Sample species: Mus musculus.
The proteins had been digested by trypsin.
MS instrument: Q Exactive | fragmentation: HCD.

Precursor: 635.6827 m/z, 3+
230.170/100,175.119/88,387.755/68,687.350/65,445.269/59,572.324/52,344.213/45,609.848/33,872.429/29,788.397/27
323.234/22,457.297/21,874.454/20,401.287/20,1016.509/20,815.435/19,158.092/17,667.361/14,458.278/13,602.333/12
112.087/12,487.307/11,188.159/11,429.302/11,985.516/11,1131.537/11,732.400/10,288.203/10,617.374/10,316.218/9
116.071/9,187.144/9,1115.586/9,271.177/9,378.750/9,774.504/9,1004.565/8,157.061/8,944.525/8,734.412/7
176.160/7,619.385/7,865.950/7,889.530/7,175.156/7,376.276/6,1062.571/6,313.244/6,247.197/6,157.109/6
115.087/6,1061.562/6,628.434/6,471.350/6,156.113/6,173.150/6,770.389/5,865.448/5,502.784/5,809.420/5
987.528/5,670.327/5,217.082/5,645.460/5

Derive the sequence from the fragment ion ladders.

The precursor is at m/z 635.6827, its charge is 3+, and its neutral mass is 1904.026 Da.

From the C-terminus, the y series, with water plus one proton (19.018) as its origin:
y1 175.119: +156.101 = R
y2 288.203: +113.084 = L/I
y3 645.460: +357.257 = K(+229.16)
y4 774.504: +129.044 = E
y5 889.530: +115.026 = D
y6 1004.565: +115.035 = D
Remainder from the last y ion to MH+: 900.47 = an unassigned stretch

b series, reading in from the N-terminus, initial value a proton (1.007):
b1 344.213: +343.206 = N with the terminal +229.16
b2 457.297: +113.084 = L/I
b3 572.324: +115.027 = D
b4 687.350: +115.026 = D
b5 788.397: +101.047 = T
b7 1016.509: +228.112 = possibly D + L/I, or E + V, or M + P
b8 1131.537: +115.028 = D

Given the precursor mass, the b ion at 788.397 and the y ion at 1004.565 break bonds that are 113.08 apart: L/I

The peptide in the match is [TMT6plex]-NLDDTIDDEK[TMT6plex]LR, at 1904.026 Da by calculation. Telling L from I takes more than these masses.

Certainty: confident
Ions assigned: tag ion (230.170) | y1 (175.119) | y4^2 (387.755) | b4 (687.350) | y5^2 (445.269) | b3 (572.324) | b1 (344.213) | y8^2 (609.848) | b5 (788.397) | y3^2 (323.234) | b2 (457.297) | b7 (1016.509) | y1-NH3 (158.092) | y9^2 (667.361) | internal DEK[TMT6plex] (602.333) | immonium R-NH3 (112.087) | internal EK[TMT6plex] (487.307) | a2 (429.302) | b8 (1131.537) | y2 (288.203) | a1 (316.218) | y2-NH3 (271.177) | y4-H2O^2 (378.750) | y4 (774.504) | y6 (1004.565) | y5 (889.530) | y1-H2O (157.109) | y3-NH3 (628.434) | internal K[TMT6plex]L (471.350) | b5-H2O (770.389) | y6^2 (502.784) | b10^2 (809.420) | y6-NH3 (987.528) | b4-NH3 (670.327) | internal DT (217.082) | y3 (645.460)